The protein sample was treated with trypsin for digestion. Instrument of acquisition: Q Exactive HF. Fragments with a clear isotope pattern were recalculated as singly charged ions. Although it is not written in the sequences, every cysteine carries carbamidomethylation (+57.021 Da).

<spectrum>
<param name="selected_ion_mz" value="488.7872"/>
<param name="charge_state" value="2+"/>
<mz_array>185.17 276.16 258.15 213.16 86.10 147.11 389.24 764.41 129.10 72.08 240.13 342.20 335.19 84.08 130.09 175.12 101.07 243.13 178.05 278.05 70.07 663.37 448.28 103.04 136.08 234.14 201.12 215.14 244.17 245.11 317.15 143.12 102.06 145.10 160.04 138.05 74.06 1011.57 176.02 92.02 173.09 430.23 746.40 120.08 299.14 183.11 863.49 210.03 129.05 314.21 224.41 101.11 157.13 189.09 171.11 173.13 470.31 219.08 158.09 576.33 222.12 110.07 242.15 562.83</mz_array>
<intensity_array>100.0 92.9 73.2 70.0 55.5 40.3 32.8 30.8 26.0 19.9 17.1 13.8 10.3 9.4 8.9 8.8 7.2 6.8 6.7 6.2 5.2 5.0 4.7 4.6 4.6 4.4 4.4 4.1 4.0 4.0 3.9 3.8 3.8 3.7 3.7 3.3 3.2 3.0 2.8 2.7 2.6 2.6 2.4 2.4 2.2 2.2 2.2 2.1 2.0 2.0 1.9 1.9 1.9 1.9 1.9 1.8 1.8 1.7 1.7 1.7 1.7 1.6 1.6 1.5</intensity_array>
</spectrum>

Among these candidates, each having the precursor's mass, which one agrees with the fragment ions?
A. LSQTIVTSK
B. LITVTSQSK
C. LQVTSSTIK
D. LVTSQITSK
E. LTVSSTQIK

D fits best. Matched b and y ions stand at 6 for A, 3 for B, 4 for C, 10 for D and 6 for E.

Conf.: 99%
Explained peaks:
m/z 72.08: V immonium
m/z 74.06: T immonium
m/z 84.08: K-NH3 immonium
m/z 86.10: L/I immonium
m/z 101.07: Q immonium
m/z 101.11: K immonium
m/z 129.10: y(1)-H2O
m/z 130.09: y(1)-NH3
m/z 147.11: y(1)
m/z 173.13: internal VT-CO
m/z 183.11: internal VT-H2O
m/z 185.17: a(2)
m/z 189.09: internal TS
m/z 201.12: internal VT
m/z 213.16: b(2)
m/z 215.14: internal IT
m/z 234.14: y(2)
m/z 242.15: internal QI
m/z 299.14: internal TSQ-H2O
m/z 314.21: b(3)
m/z 317.15: internal TSQ
m/z 335.19: y(3)
m/z 430.23: internal TSQI
m/z 448.28: y(4)
m/z 576.33: y(5)
m/z 663.37: y(6)
m/z 746.40: y(7)-H2O
m/z 764.41: y(7)
m/z 863.49: y(8)